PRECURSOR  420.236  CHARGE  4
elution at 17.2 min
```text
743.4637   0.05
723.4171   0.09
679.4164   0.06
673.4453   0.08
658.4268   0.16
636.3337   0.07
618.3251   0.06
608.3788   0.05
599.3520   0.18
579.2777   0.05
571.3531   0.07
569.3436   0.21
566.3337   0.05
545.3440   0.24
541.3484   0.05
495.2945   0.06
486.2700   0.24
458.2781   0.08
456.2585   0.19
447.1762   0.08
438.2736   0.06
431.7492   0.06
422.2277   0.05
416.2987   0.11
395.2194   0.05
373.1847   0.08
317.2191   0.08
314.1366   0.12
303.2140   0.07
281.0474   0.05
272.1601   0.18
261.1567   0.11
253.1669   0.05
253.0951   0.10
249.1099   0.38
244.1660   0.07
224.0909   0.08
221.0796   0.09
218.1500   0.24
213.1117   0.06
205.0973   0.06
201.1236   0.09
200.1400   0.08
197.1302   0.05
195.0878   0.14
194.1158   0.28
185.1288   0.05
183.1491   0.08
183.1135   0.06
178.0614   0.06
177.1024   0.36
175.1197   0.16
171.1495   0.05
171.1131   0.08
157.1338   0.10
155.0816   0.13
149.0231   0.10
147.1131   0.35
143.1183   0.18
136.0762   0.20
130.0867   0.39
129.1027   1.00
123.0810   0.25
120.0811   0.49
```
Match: GHHDATGLRFGIVVAK
How sure: 90%
Formula: C75H120N24O20 | Monoisotopic mass: 1676.9111 Da | Explained intensity: 37% | Bond coverage: 5 of 15 | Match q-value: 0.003 | Species: Nitrospira moscoviensis | Stretches of unproven order: G1-H2, H3-D4, A5-V13
Fragment assignments:
147.1131,y1
218.1500,y2
317.2191,y3
195.0878,b2
447.1762,b4
224.0909,b4 2+
129.1027,y1-H2O
130.0867,y1-NH3
200.1400,y2-H2O
201.1236,y2-NH3
314.1366,b3-H2O
272.1601,int. TGL
120.0811,imm. F

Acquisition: Species: Nitrospira moscoviensis. Sample conditions: strain: M-1; genome: NZ_CP011801.1; material: cells; medium: NOB mineral salts medium with nitrite; setting: membrane bioreactor, steady state; extract: membrane protein fraction (DDM solubilised). The protease used was trypsin. The instrument used was Q Exactive.